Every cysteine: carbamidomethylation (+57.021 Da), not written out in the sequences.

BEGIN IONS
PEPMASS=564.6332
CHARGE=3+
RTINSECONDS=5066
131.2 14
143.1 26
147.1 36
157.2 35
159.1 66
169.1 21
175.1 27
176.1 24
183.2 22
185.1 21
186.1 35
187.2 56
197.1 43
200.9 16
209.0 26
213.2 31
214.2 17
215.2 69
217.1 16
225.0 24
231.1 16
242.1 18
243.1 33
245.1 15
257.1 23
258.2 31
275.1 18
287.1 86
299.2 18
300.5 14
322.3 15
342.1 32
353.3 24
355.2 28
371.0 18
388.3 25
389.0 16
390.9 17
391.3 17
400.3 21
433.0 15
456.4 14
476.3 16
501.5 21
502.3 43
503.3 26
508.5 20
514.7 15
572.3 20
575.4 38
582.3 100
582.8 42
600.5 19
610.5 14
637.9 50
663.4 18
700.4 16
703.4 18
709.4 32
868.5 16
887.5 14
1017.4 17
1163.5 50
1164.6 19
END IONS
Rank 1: TGQLEPDELHALLQK
Est. probability: 99%
Runners-up: none
Monoisotopic mass: 1690.8890 Da | Mass error: -6.6 ppm | Explained intensity: 33% | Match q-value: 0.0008 | Protein: EF-hand domain-containing protein (AB1Y20_012598, A0AB34ILX2) | Residues: 123-137 | Precursor neutral mass: 1690.878 Da | Order not shown by the fragments: T1-G2, P6-D7, E8-L9, L13-Q14
Peak annotations:
- 147.1: y1+ +K
- 388.3: y3+ +LQ
- 501.5: y4+ +L
- 572.3: y5+ +A
- 709.4: y6+ +H
- 355.2: y6++
- 476.3: y8++ +EL
- 1163.5: y10+ +PD
- 582.3: y10++
- 703.4: y12++ +LE
- 159.1: b2+ +TG
- 287.1: b3+ +Q
- 400.3: b4+ +L
- 371.0: b7++ +EPD
- 700.4: b13-H2O++
- 275.1: y2+ or y7+++
- 1164.6: y10+ isotope

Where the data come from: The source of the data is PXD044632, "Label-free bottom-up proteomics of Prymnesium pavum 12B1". The sample under study is from Prymnesium parvum. Conditions of this sample: strain: 12B1; material: lyophilized cell pellet; extract: tryptic peptides (urea/SDS lysate). Protein digestion was performed with trypsin. Fragmentation by HCD; spectra measured on Orbitrap Fusion. Low-resolution MS/MS; allow 0.5 m/z on fragment masses.